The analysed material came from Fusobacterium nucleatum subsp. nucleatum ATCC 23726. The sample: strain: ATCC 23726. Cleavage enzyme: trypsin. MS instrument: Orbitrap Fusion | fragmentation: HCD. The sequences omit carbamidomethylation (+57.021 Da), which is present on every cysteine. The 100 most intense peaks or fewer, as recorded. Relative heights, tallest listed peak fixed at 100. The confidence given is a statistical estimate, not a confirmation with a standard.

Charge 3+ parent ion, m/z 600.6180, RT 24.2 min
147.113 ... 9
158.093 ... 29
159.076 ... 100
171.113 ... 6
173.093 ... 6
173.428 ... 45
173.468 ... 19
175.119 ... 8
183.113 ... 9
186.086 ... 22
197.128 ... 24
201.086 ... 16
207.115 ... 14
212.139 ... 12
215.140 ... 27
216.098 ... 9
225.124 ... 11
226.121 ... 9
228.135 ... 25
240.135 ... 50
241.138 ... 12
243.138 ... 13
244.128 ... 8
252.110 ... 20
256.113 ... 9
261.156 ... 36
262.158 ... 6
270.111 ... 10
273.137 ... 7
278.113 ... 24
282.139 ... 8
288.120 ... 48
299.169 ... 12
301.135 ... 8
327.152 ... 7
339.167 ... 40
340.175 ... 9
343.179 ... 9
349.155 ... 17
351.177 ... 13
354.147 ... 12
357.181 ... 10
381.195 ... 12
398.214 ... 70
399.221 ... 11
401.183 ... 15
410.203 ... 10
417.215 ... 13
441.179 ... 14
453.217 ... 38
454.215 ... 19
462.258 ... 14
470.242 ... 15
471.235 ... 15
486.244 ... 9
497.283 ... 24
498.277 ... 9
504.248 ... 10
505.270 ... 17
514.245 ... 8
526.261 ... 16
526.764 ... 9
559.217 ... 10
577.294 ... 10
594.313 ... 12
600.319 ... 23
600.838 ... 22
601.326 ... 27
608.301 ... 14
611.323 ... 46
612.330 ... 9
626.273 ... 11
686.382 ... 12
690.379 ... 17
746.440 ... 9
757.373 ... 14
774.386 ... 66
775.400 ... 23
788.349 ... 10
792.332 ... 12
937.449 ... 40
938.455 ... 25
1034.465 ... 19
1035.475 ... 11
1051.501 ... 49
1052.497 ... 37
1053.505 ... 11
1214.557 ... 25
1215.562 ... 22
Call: SAELNAYNYYNVHNK, 99%
Formula: C80H114N22O26; Monoisotopic mass: 1798.8275 Da; Intensity explained: 51%; Backbone bonds with an ion: 11 of 14; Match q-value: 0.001; Protein: Major outer membrane protein (HMPREF0397_1003, D5RCR8); Observed mass: 1798.832 Da; Order taken from the database: S1-A2, L4-A6
Assigned peaks: 147.113 = y1, 158.093 = internal-NA-CO, 159.076 = b2, 173.093 = internal-AE-CO, 186.086 = internal-NA, 201.086 = internal-AE, 228.135 = internal-LN, 244.128 = y2-NH3, 252.110 = internal-HN, 261.156 = y2, 262.158 = y2 isotope, 270.111 = b3-H2O, 278.113 = internal-YN, 288.120 = b3, 299.169 = internal-LNA, 351.177 = internal-NVH, 398.214 = y3, 399.221 = y3 isotope, 441.179 = internal-YNY, 497.283 = y4, 611.323 = y5, 612.330 = y5 isotope, 757.373 = y6-NH3, 774.386 = y6, 937.449 = y7, 938.455 = y7 isotope, 1034.465 = y8-NH3, 1035.475 = y8-NH3 isotope, 1051.501 = y8, 1052.497 = y8 isotope, 1053.505 = y8 2nd isotope, 1214.557 = y9, 1215.562 = y9 isotope